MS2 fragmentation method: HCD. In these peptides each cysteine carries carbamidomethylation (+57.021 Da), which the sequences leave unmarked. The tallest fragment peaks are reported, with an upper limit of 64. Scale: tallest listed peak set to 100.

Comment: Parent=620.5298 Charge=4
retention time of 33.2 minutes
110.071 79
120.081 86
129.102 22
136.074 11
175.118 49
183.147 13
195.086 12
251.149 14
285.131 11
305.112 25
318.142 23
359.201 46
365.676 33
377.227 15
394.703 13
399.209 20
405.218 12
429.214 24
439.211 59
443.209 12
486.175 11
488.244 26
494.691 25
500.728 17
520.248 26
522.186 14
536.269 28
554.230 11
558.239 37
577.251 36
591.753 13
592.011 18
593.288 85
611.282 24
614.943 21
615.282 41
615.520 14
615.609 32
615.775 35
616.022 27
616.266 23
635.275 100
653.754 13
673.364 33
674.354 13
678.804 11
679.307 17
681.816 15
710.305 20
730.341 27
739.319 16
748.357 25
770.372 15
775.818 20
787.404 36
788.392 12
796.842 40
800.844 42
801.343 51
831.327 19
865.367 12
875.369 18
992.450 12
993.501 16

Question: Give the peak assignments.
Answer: 175.118 y1; 399.209 y3; 536.269 y4; 593.288 y5; 730.341 y6; 365.676 y6(2+); 439.211 y7(2+); 992.450 y8; 681.816 y11(2+); 739.319 y12(2+); 796.842 y13(2+); 865.367 y14(2+); 577.251 y14(3+); 614.943 y15(3+); 615.775 b11(2+); 875.369 b15(2+); 616.022 precursor-H2O(4+); 616.266 precursor-NH3(4+); 195.086 GH internal; 251.149 LH internal; 285.131 FH internal; 110.071 imm. H; 120.081 imm. F; 615.282 y15(3+)+i

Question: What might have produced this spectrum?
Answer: [Acetyl]-LGGHDDLHDDLQEDFHGHSHR 0.90

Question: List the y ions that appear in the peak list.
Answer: y1, y3, y4, y5, y6, y7, y8, y11, y12, y13, y14 and y15.

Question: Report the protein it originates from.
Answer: Zinc transporter SLC39A7 (SLC39A7, Q92504), residues 28 to 48.

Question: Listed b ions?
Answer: b11 and b15.

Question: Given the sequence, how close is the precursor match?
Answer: The calculated value is m/z 620.5247, and the resulting error is +8.2 ppm.